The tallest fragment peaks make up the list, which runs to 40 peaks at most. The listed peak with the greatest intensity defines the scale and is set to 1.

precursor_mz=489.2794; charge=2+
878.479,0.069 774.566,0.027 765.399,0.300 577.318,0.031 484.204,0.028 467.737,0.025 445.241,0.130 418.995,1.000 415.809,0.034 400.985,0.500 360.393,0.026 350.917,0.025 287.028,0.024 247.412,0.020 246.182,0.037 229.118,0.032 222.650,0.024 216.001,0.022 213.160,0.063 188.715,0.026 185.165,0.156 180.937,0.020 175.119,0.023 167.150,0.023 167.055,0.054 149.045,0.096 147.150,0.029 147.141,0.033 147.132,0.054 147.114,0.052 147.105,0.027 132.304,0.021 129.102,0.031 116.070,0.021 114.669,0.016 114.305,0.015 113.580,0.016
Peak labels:
mz,ion
147.11,y1 +K
246.18,y2 +V
577.32,y5 +TTE
765.40,y7 +ST
878.48,y8 +L
213.16,b2 +VL
129.10,y1-H2O
185.17,a2
Peptide matches:
#1 VLSTTTEVK (prob. 0.98)
Modified residues: none; Molecular formula: C42H76N10O16; Error: +0.2 ppm; Matched intensity: 24%; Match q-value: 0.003; Source protein: Zinc metalloprotease ZmpB (zmpB, Q8DQN5); Residues: 419-427; Precursor neutral mass: 976.544 Da

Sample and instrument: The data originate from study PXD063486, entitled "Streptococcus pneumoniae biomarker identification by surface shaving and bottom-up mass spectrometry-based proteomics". The analysed material came from Streptococcus pneumoniae. The sample: strain: CCUG 17113; material: intact cells (surface-shaved peptides); medium: Columbia agar with 5% horse blood; time: 18 h (stationary phase); extract: trypsin surface shaving; method: Orbitrap Fusion Lumos, DDA. For digestion, trypsin was used.